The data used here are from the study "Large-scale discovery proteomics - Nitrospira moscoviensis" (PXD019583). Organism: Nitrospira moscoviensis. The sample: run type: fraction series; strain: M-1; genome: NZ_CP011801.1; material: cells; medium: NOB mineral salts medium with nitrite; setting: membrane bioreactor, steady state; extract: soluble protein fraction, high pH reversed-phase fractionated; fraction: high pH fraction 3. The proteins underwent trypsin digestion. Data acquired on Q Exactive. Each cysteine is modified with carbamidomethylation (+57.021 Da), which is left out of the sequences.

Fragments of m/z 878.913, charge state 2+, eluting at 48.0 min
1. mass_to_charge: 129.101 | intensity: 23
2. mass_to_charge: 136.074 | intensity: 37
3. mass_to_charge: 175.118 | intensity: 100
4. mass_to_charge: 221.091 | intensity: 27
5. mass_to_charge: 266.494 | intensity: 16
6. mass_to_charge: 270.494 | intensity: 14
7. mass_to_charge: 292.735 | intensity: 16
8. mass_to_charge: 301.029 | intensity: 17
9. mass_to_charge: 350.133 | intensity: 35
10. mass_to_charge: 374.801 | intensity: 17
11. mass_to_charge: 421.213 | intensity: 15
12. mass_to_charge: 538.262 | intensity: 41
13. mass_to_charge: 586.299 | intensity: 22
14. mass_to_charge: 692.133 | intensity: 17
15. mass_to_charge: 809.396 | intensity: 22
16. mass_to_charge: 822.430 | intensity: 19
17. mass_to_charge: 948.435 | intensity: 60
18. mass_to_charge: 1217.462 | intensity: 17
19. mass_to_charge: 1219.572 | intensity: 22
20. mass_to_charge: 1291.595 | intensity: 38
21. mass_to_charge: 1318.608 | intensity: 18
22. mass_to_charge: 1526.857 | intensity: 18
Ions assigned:
y1 +R: 175.118
y4 +AYE: 538.262
y8: 948.435
b2 +YG: 221.091
b3 +E: 350.133
b7: 809.396
b11: 1219.572
y11-17: 1291.595
imm Y: 136.074
Proposed peptide: YGEVFGRPSPEAYER (confidence 90%)
Molecular formula: C79H113N21O25
Calculated monoisotopic mass: 1755.8216 Da
Explained intensity: 62%
Bonds covered: 5 of 14
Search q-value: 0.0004
Protein: Glucose-6-phosphate 1-dehydrogenase (zwf1, A0A0K2GB65)
Protein positions: 432-446
Species: Nitrospira moscoviensis
Order not fixed by the main ion series: Y1-G2, V4-R7, P8-E11, A12-E14